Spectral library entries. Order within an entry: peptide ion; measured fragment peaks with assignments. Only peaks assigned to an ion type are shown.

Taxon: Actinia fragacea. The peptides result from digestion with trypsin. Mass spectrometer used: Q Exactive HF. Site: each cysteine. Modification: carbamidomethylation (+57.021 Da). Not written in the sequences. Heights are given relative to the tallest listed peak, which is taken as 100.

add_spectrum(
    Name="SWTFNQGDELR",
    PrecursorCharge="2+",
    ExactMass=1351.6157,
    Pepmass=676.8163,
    data=[(101.071, 11, "Imm-Q"), (102.055, 12, "Imm-E"), (120.081, 23, "Imm-F"), (159.091, 13, "Imm-W"), (175.119, 31, "y1"), (215.138, 18, "EL-CO internal"), (221.128, 16, "TF-CO internal"), (225.123, 11, "EL-H2O internal"), (243.133, 19, "EL internal"), (246.123, 71, "a2"), (249.123, 8, "TF internal"), (274.118, 61, "b2"), (288.202, 22, "y2"), (357.155, 14, "b3-H2O"), (375.166, 13, "b3"), (417.244, 17, "y3"), (589.292, 36, "y5"), (700.324, 8, "y6-NH3"), (717.351, 25, "y6"), (814.369, 11, "y7-NH3"), (831.394, 64, "y7"), (978.461, 61, "y8"), (1062.483, 9, "y9-NH3"), (1079.510, 100, "y9")]
)
Confidence in the match: 99%

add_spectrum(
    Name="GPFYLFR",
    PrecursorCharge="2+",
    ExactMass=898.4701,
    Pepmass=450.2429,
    data=[(120.080, 50, "Imm-F"), (127.086, 89, "a2"), (136.075, 11, "Imm-Y"), (155.081, 81, "b2"), (158.092, 6, "y1-NH3"), (175.118, 22, "y1"), (217.133, 14, "PF-CO internal"), (233.164, 7, "LF-CO internal"), (245.128, 4, "PF internal"), (261.158, 5, "LF internal"), (274.154, 4, "a3"), (277.153, 3, "YL internal"), (283.142, 8, "FY-CO internal"), (302.149, 13, "b3"), (305.160, 16, "y2-NH3"), (311.138, 11, "FY internal"), (322.186, 11, "y2"), (418.244, 7, "y3-NH3"), (421.728, 4, "y6++"), (435.270, 40, "y3"), (441.235, 5, "p-H2O++"), (581.307, 4, "y4-NH3"), (598.331, 100, "y4"), (745.399, 100, "y5")]
)
Confidence in the match: 99%

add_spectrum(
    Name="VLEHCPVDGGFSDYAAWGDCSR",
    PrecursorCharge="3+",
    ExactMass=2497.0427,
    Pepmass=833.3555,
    data=[(110.071, 14, "Imm-H"), (120.080, 59, "Imm-F"), (136.075, 62, "Imm-Y"), (159.091, 20, "Imm-W"), (175.118, 9, "y1"), (215.138, 9, "LE-CO internal"), (230.128, 7, "AW-CO internal"), (243.133, 21, "LE internal"), (258.122, 12, "AW internal"), (262.149, 9, "y2"), (350.132, 11, "FSD internal"), (382.143, 11, "y6-NH3++"), (422.180, 30, "y3"), (537.205, 14, "y4"), (594.227, 100, "y5"), (639.288, 21, "b5"), (707.304, 15, "b13++"), (780.304, 85, "y6"), (835.406, 19, "b7"), (851.341, 89, "y7"), (922.378, 61, "y8"), (950.428, 17, "b8"), (1064.479, 30, "b10"), (1085.437, 10, "y9"), (1200.468, 10, "y10"), (1287.497, 14, "y11"), (1413.604, 29, "b13")]
)
Confidence in the match: 99%

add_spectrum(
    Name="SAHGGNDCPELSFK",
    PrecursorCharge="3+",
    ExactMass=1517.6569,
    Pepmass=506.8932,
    data=[(110.071, 32, "Imm-H"), (120.080, 18, "Imm-F"), (129.102, 23, "y1-H2O"), (130.086, 13, "y1-NH3"), (133.042, 58, "Imm-C(cam)"), (147.112, 29, "y1"), (195.087, 7, "HG internal"), (199.107, 14, "PE-CO internal"), (201.122, 5, "LS internal"), (209.102, 4, "AH internal"), (227.102, 40, "PE internal"), (254.099, 5, "b6-NH3++"), (278.124, 11, "b3-H2O"), (294.180, 17, "y2"), (296.134, 24, "b3"), (311.121, 10, "b7-H2O++"), (311.611, 10, "b7-NH3++"), (320.126, 37, "b7++"), (340.185, 15, "PEL internal"), (353.155, 9, "b4"), (360.698, 37, "y6++"), (366.150, 5, "HGGN internal"), (381.211, 33, "y3"), (410.175, 7, "b5"), (427.216, 12, "PELS internal"), (494.295, 34, "y4"), (524.218, 28, "b6"), (574.284, 5, "PELSF internal"), (605.326, 12, "y5-H2O"), (621.233, 8, "b7-H2O"), (622.218, 6, "b7-NH3"), (623.336, 24, "y5"), (639.244, 51, "b7"), (702.377, 4, "y6-H2O"), (720.388, 100, "y6"), (771.276, 6, "a8"), (799.274, 14, "b8")]
)
Confidence in the match: 99%